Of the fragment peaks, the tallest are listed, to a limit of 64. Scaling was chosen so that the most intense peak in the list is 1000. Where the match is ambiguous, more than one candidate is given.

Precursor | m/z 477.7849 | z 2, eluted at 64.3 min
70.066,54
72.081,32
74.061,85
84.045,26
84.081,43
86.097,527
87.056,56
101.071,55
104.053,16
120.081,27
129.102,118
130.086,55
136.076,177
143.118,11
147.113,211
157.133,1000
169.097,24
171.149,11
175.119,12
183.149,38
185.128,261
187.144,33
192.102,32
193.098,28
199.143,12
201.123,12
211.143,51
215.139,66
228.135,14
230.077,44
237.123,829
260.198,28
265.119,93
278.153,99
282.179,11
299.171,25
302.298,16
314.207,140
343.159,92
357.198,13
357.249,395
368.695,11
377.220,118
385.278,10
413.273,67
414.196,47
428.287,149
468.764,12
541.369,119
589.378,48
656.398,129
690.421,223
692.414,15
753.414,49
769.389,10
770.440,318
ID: ALNDLAPIK (99%)
Modified residues: none
Calculated mass: 953.5546 Da
Cleavages seen: 7 of 8
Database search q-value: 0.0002
Observed mass: 953.555 Da
Order not fixed by the main ion series: A1-L2
Assignments: {"147.113": "y1", "260.198": "y2", "357.249": "y3", "428.287": "y4", "541.369": "y5", "656.398": "y6", "770.440": "y7", "185.128": "b2", "299.171": "b3", "414.196": "b4", "129.102": "y1-H2O", "130.086": "y1-NH3", "753.414": "y7-NH3", "157.133": "a2", "169.097": "internal AP", "183.149": "internal PI-CO", "211.143": "internal PI", "228.135": "internal LN", "230.077": "internal ND", "282.179": "internal LAP", "343.159": "internal LND", "70.066": "imm. P", "84.081": "imm. K-NH3", "86.097": "imm. L/I", "87.056": "imm. N"}

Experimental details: Cleaved with trypsin.